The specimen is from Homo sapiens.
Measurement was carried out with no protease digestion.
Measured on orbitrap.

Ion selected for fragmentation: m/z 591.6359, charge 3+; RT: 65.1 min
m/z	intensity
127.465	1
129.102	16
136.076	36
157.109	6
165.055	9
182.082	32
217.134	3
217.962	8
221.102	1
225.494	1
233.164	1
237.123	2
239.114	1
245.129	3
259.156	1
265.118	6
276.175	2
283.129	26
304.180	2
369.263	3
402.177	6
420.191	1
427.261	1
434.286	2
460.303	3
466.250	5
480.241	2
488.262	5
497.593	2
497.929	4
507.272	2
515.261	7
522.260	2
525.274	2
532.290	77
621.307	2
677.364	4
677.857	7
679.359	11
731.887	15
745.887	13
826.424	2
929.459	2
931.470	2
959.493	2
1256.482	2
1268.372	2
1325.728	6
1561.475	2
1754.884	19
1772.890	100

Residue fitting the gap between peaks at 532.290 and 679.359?
Gap 147.069: phenylalanine (F), residue mass 147.068.

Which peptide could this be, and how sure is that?
RFIDFFKRNEHTY [almost certain, 99%]

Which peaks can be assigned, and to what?
182.082 -> y1 | 283.129 -> y2 | 420.191 -> y3 | 621.307 -> y9^2 | 304.180 -> b2 | 532.290 -> b4 | 679.359 -> b5 | 826.424 -> b6 | 677.364 -> b10^2 | 745.887 -> b11^2 | 265.118 -> y2-18 | 402.177 -> y3-18 | 929.459 -> y7-18 | 515.261 -> b4-17 | 1772.890 -> parent | 221.102 -> internal HT-18 | 239.114 -> internal HT | 136.076 -> immonium Y

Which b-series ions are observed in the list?
b2, b4, b5, b6, b10 and b11.

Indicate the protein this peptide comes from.
Alanine--tRNA ligase, cytoplasmic (AARS1, P49588), residues 13 to 25.

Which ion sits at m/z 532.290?
m/z 532.290 corresponds to b4, i.e. the first 4 residues (RFID), charge 1+.